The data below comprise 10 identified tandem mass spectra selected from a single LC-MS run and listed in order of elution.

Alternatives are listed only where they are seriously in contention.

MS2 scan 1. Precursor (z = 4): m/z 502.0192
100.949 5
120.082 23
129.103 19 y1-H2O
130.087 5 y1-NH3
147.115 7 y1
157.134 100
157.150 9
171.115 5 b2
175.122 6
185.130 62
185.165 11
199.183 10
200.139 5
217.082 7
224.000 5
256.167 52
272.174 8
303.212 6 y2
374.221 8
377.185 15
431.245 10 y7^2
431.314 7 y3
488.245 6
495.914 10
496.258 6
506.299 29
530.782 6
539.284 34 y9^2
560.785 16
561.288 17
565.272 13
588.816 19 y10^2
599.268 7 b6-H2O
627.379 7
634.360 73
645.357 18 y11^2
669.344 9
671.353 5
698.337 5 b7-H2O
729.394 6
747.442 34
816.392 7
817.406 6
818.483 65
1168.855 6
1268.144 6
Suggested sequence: IGDETTVIVSEIDSDKRK 90%
Error: +5.1 ppm
Share of listed intensity explained: 18%
Protein match: 30S ribosomal protein S1 (C3Y92_12240, A0A4P6HRL5)
Further peaks fit a co-eluting peptide: ALALGAPYVK/2 at m/z 501.81, with b2 185.130, b3 256.167, y4 506.299, y6 634.360, y7 747.442, y8 818.483

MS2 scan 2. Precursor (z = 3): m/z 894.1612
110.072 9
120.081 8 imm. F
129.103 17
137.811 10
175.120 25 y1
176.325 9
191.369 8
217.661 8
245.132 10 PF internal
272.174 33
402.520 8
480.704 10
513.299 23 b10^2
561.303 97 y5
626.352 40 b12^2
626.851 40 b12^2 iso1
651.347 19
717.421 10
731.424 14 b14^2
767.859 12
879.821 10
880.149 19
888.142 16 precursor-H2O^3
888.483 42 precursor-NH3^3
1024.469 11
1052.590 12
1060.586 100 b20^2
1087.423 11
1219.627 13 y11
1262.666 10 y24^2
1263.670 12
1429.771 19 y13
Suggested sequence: RAGLAALSREPEPIPFVSIDSPTTR 90%
Error: +10.2 ppm
Share of listed intensity explained: 67%
Protein match: Ribonuclease II (C3Y92_18770, A0A4P6HUK2)

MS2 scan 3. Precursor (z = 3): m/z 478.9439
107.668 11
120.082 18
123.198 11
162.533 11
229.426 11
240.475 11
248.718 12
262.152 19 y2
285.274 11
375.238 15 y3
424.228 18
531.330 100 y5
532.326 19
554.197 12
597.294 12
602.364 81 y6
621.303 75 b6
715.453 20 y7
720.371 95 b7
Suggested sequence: HGPSLEVLAGVLSR 90%
Error: +7.5 ppm
Share of listed intensity explained: 72%
Protein match: WalW protein (C3Y92_01675, A0A4P6HGF5)

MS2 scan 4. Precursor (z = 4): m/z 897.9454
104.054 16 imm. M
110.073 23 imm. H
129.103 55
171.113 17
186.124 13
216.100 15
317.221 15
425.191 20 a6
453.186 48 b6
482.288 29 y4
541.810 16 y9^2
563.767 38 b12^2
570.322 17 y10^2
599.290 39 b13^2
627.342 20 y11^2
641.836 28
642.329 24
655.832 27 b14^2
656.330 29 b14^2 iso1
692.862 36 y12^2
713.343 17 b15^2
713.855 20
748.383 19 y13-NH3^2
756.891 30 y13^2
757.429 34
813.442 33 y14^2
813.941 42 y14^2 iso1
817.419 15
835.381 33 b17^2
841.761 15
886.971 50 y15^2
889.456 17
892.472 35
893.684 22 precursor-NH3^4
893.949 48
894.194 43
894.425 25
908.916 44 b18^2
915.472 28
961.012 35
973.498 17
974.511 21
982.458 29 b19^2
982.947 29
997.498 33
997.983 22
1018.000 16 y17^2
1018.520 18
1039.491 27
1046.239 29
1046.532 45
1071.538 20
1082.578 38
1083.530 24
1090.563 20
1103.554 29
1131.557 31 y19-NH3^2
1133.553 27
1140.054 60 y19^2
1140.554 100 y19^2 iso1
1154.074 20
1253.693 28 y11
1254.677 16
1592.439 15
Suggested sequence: GGGSGHPYKLGDAIDEDFFLQMNGPEVFKHAVR 90%
Error: +7.5 ppm
Share of listed intensity explained: 49%
Protein match: Beta-ketoacyl-[acyl-carrier-protein] synthase III (fabH, A0A4P6HM95)

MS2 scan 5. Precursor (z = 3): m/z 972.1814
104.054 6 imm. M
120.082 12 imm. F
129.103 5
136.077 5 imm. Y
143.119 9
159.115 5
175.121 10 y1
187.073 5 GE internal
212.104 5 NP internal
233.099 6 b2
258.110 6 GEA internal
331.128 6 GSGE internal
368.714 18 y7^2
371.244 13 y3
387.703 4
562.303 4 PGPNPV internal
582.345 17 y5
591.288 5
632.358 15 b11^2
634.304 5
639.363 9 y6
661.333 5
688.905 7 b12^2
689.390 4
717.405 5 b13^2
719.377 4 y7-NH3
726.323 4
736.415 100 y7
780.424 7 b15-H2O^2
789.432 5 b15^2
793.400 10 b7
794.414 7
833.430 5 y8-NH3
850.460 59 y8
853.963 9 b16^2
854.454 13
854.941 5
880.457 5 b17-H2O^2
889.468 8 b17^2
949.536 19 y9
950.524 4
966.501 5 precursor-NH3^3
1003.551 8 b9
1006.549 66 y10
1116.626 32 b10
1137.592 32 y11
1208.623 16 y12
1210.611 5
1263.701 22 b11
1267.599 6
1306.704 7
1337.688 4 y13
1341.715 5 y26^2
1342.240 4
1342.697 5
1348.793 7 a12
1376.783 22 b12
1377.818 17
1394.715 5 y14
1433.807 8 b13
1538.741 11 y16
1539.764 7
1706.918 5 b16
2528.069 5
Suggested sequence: MTAGYIRPLIFIGSGEAMGVNPGPNPVR 99%
Error: +7.9 ppm
Share of listed intensity explained: 83%
Protein match: Branched-chain-amino-acid aminotransferase (ilvE, A0A4P6HRL7)

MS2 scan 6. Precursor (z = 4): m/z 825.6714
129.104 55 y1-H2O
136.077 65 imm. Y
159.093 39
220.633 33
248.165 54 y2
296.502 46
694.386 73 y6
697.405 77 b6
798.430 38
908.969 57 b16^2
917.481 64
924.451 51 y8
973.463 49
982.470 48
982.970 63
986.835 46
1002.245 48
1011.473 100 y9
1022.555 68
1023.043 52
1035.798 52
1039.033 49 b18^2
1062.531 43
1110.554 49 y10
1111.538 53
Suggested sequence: HSVFLLLTDIM(ox)KEGSEM(ox)LIVSDDPSYVTK 90%
Error: +6.4 ppm
Share of listed intensity explained: 46%
Protein match: inorganic diphosphatase (C3Y92_11915, A0A4P6HRG7)

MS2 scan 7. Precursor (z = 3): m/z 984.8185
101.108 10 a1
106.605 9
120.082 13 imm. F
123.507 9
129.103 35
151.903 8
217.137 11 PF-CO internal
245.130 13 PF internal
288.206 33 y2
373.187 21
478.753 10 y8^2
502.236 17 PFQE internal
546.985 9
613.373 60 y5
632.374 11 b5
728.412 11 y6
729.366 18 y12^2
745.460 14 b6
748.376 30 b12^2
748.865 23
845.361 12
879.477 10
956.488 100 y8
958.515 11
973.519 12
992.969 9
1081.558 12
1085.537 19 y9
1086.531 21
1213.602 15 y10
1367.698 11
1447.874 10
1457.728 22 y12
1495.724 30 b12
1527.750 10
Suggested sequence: KFIDKIGYDNWDPFQEPMDPLDLR 90%
Error: +5.9 ppm
Share of listed intensity explained: 65%
Protein match: Uncharacterized protein (C3Y92_02880, A0A4P6HY60)

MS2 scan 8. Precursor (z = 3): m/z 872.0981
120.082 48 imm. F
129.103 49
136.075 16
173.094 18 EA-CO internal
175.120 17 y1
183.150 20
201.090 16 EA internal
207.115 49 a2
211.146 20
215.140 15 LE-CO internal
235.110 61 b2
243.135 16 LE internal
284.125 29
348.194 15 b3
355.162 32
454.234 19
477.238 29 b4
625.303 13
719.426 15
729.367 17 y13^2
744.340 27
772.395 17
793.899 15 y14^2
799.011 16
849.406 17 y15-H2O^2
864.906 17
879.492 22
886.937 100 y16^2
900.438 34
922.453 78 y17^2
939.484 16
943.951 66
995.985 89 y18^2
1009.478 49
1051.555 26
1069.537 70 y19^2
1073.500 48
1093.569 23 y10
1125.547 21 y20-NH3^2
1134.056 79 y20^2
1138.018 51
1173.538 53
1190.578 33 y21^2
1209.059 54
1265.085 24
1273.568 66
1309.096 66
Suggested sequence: SFLEFFAGEEARHQAIFEAMAGR 90%
Error: +11.1 ppm
Share of listed intensity explained: 49%
Protein match: Rubrerythrin (C3Y92_00590, A0A4P6HGD8)

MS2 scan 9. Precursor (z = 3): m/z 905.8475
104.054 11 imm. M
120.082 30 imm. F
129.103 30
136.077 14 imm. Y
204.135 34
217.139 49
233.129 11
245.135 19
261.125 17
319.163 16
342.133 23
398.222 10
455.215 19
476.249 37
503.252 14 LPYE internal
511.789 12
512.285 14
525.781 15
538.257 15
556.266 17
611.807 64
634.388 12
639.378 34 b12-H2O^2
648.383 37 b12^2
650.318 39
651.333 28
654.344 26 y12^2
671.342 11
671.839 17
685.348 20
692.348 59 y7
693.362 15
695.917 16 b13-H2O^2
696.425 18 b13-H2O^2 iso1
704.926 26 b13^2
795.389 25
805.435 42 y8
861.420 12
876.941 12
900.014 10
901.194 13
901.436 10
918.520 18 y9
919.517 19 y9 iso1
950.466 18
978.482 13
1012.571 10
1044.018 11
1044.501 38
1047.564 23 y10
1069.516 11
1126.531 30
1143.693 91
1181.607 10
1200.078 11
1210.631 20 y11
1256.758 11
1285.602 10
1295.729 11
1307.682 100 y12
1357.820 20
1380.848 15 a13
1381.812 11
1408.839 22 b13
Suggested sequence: KAMIRVPLLDGTLPYEILGQFGAGR 90%
Error: +9.7 ppm
Share of listed intensity explained: 37%
Protein match: Small ribosomal subunit protein uS5 (rpsE, A0A4P6HNS7)

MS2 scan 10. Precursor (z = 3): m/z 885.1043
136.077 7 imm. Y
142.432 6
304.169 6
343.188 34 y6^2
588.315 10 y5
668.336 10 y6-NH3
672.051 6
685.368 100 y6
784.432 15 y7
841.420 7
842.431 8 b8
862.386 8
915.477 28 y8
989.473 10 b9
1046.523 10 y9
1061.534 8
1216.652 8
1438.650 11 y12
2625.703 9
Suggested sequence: EKLDDAVAM(ox)IIYDNMMVPGINER 90%
Error: +11.8 ppm
Share of listed intensity explained: 80%
Protein match: Heterodisulfide reductase subunit A (C3Y92_17695, A0A4P6HU23)

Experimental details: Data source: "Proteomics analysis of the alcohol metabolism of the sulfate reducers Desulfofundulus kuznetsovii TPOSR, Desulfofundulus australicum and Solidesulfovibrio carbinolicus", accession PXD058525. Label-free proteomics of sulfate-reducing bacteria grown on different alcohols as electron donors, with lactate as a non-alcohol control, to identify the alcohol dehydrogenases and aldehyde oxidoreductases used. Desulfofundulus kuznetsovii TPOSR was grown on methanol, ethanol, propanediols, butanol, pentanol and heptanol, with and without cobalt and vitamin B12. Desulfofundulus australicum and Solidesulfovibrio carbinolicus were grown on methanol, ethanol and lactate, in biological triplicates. Sample details: material: cells; genotype: wild type; treatment: electron donor: ethanol; dose: 20 mM; medium: sulfate basal medium with cobalt and vitamin B12; time: mid-exponential phase. The enzyme used for digestion was trypsin. For these measurements the instrument was Orbitrap Exploris 480 and fragmentation was done by HCD.